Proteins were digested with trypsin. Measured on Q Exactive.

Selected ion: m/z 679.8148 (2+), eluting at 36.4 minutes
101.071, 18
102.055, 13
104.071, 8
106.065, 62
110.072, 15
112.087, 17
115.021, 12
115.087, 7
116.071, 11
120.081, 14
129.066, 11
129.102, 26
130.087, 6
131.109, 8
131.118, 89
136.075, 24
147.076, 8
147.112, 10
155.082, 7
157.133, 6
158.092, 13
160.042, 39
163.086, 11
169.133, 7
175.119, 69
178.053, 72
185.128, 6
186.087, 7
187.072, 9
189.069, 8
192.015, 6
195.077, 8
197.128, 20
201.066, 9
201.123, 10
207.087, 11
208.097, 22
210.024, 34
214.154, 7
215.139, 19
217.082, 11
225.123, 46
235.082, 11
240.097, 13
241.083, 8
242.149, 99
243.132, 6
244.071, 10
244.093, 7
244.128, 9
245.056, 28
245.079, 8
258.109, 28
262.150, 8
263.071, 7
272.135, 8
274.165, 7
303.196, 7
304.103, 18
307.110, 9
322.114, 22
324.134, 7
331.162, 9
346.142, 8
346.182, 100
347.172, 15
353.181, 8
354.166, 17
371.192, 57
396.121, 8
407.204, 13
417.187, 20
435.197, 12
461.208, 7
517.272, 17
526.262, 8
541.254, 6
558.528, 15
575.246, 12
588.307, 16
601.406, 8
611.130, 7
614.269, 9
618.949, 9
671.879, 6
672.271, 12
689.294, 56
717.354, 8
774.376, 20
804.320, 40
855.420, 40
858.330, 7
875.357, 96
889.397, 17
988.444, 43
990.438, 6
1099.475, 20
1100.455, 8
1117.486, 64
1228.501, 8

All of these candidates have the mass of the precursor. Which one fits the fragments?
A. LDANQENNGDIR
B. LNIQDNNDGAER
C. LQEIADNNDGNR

Option C, LQEIADNNDGNR. Matched b and y fragment ions: 1 for A, 1 for B and 11 for C.

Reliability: 0.90
Peak assignments: 346.182 (y3); 242.149 (b2); 875.357 (y8); 175.119 (y1); 1117.486 (y10); 371.192 (b3); 689.294 (y6); 225.123 (b2-NH3); 988.444 (y9); 804.320 (y7); 258.109 (int. QE); 1099.475 (y10-H2O); 215.139 (int. EI-CO); 101.071 (imm Q); 112.087 (imm R-NH3); 354.166 (b3-NH3); 102.055 (imm E); 158.092 (y1-NH3); 240.097 (int. QE-H2O); 575.246 (y5); 672.271 (y6-NH3); 614.269 (y11-H2O++); 187.072 (int. AD); 272.135 (y2-NH3); 1100.455 (y10-NH3); 353.181 (b3-H2O); 214.154 (a2); 461.208 (y4); 858.330 (y8-NH3); 157.133 (int. IA-CO); 185.128 (int. IA); 243.132 (int. EI)